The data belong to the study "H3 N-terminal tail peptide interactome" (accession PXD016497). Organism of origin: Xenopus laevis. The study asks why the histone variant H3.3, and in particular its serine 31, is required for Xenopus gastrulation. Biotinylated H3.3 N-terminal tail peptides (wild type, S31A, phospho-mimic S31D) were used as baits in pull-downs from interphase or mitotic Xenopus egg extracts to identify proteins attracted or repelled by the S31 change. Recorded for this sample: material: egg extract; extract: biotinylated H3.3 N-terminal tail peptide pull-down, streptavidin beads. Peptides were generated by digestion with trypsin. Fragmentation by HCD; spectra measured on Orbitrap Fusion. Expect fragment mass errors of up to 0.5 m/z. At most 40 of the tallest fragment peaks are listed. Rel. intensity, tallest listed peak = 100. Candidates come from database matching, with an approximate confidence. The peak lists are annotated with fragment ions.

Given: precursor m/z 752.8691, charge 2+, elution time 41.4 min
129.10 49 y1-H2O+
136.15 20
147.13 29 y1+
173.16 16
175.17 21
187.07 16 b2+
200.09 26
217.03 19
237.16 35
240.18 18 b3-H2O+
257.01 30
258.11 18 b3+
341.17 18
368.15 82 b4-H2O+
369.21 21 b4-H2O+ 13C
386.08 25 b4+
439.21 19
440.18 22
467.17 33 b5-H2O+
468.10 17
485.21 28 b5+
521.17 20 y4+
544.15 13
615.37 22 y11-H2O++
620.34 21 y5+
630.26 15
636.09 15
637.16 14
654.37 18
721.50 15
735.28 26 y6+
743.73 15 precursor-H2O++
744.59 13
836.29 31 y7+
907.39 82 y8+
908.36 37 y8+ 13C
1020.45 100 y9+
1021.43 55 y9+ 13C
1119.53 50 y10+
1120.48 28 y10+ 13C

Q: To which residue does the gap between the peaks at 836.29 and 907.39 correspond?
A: gap=71.10; residue=alanine (A); residue mass=71.04

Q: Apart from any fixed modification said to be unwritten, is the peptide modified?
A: The answer is no.

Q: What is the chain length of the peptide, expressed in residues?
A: Length: 14 residues.

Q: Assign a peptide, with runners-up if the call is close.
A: EGAQVIATDVNEMK
Est. probability: 99%
Runners-up: -